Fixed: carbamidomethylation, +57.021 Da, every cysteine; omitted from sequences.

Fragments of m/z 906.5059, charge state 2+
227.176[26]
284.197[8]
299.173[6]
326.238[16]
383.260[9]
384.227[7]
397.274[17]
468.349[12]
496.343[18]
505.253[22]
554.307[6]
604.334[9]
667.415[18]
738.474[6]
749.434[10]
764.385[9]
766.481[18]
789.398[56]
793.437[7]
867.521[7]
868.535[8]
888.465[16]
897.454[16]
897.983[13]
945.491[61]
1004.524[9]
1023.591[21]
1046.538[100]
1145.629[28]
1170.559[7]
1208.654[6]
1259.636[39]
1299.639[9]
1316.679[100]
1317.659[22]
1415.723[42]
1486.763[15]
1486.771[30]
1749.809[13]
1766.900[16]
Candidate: ILVAVGNVTGVGQVSDGVK
Reliability: very high, 99%
Modified residues: none
Calculated mass: 1811.0153 Da
Bonds covered: 12 of 18
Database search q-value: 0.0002
Neutral mass: 1810.997 Da
Assigned peaks: 227.18 (b2); 284.20 (internal LVA); 326.24 (b3); 383.26 (internal LVAV); 384.23 (internal VGQV); 397.27 (b4); 468.35 (a5); 496.34 (b5); 505.25 (y5); 604.33 (y6); 667.42 (b7); 738.47 (a8); 749.43 (b8-NH3); 766.48 (b8); 789.40 (y8); 793.44 (y17^2); 867.52 (b9); 888.47 (y9); 897.98 (precursor-NH3^2); 945.49 (y10); 1023.59 (b11); 1046.54 (y11); 1145.63 (y12); 1208.65 (b13); 1259.64 (y13); 1299.64 (y14-NH3); 1316.68 (y14); 1415.72 (y15); 1486.77 (y16)

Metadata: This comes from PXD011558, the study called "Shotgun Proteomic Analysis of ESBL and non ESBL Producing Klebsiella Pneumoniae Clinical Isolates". The sample was obtained from Klebsiella pneumoniae subsp. pneumoniae KP5-1. The proteins underwent trypsin digestion. Spectra were acquired on TripleTOF 5600.